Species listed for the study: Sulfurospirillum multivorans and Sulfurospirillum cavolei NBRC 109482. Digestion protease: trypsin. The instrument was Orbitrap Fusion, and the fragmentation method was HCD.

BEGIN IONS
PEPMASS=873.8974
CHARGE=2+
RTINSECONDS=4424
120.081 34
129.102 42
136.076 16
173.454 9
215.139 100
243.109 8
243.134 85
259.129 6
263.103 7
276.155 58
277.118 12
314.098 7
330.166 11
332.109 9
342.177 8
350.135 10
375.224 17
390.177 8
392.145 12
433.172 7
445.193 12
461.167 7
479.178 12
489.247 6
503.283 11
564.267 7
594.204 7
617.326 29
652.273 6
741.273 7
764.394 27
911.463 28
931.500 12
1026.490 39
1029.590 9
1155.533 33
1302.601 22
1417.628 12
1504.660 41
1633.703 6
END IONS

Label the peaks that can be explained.
y2 +KE (276.16), y3 +V (375.22), y4 +Q (503.28), y5 +N (617.33), y6 +F (764.39), y7 +F (911.46), y8 +D (1026.49), y9 +E (1155.53), y10 +F (1302.60), y11 +D (1417.63), y12 +S (1504.66), y13 +E (1633.70), b2 +IE (243.13), b3 +S (330.17), b4 +D (445.19), y2-NH3 (259.13), a2 (215.14), int(NQ) (243.11), int(DF) (263.10), int(FE) (277.12), int(ESD-H2O) (314.10), int(ESD) (332.11), int(NQV) (342.18), int(SDF) (350.14), int(FNQ) (390.18), int(DFE) (392.15), int(ESDF) (479.18), int(FNQV) (489.25), imm(F) (120.08)

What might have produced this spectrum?
1) IESDFEDFFNQVKE | 0.99

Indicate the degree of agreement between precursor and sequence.
That is an error of +1.0 ppm, since the calculated m/z is 873.8965.

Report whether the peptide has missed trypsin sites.
1, C-terminal to K13.

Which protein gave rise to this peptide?
Heat-inducible transcription repressor HrcA (hrcA, A0AA86APG3, Sulfurospirillum multivorans), residues 254 to 267.

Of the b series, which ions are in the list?
b2, b3 and b4.